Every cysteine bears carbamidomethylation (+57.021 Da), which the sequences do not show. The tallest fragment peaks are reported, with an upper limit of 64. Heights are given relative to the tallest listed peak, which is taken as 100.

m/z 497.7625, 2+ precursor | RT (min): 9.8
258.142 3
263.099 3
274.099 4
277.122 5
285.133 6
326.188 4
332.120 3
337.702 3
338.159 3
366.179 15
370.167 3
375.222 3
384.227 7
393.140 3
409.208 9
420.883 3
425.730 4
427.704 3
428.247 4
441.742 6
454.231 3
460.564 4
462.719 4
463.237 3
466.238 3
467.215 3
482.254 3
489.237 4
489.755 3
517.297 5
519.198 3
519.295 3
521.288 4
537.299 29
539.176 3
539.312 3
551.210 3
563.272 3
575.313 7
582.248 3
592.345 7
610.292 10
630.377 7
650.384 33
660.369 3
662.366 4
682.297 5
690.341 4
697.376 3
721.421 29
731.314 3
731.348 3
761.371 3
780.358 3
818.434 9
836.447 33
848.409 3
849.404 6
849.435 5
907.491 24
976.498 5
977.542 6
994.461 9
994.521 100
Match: SADAIKFDK - 0.99
PTMs: none
Chemical formula: C44H71N11O15
Theoretical neutral mass: 993.5131 Da
Share of listed intensity explained: 56%
Bond coverage: 7 of 8
Protein's organism: Saccharomyces cerevisiae
Order taken from the database: F7-D8
Annotated peaks:
  994.521 prec
  650.384 y5
  836.447 y7
  537.299 y4
  721.421 y6
  907.491 y8
  409.208 y3
  818.434 y7-H2O
  274.099 b3
  428.247 int. DAIK
  519.295 y4-H2O
  848.409 b8

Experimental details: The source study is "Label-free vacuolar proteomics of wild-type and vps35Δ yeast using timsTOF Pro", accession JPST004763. The sample was obtained from Saccharomyces cerevisiae. Conditions of this sample: strain: BY4741; material: isolated vacuoles; genotype: vps35 deletion; time: stationary phase. Cleavage enzyme: trypsin. Acquisition was done on timsTOF Pro.